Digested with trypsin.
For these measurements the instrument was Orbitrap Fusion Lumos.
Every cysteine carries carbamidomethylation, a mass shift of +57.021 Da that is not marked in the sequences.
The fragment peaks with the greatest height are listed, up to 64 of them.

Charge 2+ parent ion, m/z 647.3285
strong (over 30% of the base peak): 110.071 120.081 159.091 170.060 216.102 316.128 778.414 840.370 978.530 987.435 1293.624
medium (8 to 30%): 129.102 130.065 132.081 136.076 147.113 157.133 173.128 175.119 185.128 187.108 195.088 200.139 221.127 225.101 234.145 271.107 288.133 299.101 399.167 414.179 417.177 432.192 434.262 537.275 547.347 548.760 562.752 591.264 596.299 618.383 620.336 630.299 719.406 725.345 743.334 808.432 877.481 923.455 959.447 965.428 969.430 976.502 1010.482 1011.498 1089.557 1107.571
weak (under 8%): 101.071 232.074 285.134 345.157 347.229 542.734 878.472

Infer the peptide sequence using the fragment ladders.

For precursor m/z 647.3285 and charge 2+: neutral mass 1292.642 Da.

Stepping through the y ions from the C-terminus, beginning from water plus a proton (19.018):
y1 147.113: +128.095 = K
y2 234.145: +87.032 = S
y3 347.229: +113.084 = L/I
y4 434.262: +87.033 = S
y5 547.347: +113.085 = L/I
y6 618.383: +71.036 = A
y7 778.414: +160.031 = C(+57.02)
y8 877.481: +99.067 = V
y9 978.530: +101.049 = T
y10 1107.571: +129.041 = E
Step from the final y ion to the whole peptide (MH+): 186.08 = W

b series from the N-terminal end, starting value H+ (1.007):
b2 316.128: +315.121 = maybe E + W; order not shown
b3 417.177: +101.049 = T

The matched sequence, WETVCALSISK, has a theoretical mass of 1292.643 Da. The ladders do not distinguish L from I.

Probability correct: 0.99
Annotated peaks: 129.102 [y1-H2O], 147.113 [y1], 159.091 [W immonium], 234.145 [y2], 288.133 [a2], 316.128 [b2], 345.157 [int CAL], 347.229 [y3], 399.167 [b3-H2O], 417.177 [b3], 432.192 [int TVCA], 434.262 [y4], 547.347 [y5], 618.383 [y6], 778.414 [y7], 877.481 [y8], 978.530 [y9], 1089.557 [y10-H2O], 1107.571 [y10]